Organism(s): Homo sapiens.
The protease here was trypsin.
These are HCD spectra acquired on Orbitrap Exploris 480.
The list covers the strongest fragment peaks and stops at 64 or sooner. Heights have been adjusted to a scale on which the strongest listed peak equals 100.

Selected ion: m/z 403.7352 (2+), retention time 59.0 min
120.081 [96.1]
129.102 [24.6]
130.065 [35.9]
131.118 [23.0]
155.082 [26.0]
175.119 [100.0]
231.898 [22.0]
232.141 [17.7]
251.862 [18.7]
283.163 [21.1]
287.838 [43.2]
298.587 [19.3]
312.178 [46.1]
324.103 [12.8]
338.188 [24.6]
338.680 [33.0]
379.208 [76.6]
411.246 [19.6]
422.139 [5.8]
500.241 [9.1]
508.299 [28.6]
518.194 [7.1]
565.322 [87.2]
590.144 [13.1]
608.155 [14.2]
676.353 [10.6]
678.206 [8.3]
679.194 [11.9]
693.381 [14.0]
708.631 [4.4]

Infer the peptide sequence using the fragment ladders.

The precursor at m/z 403.7352, charge 2+, has a neutral mass of 805.456 Da.

y series | from C-terminus | start H2O + H+ (19.018):
y1 175.119: +156.101 = R
y2 312.178: +137.059 = H
y3 411.246: +99.068 = V
y4 508.299: +97.053 = P
y5 565.322: +57.023 = G
y6 693.381: +128.059 = Q
Going from the last y ion to the whole peptide (MH+): 113.08 = L/I

For the matched peptide, LQGPVHR, the calculated mass is 805.456 Da. The masses do not tell L from I, so that choice is not read from the ladders.

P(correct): 99%
Fragment annotation:
m/z 155.082: int GP
m/z 175.119: y(1)
m/z 283.163: y(5)^2+
m/z 312.178: y(2)
m/z 338.680: y(6)-17^2+
m/z 411.246: y(3)
m/z 508.299: y(4)
m/z 565.322: y(5)
m/z 676.353: y(6)-17
m/z 693.381: y(6)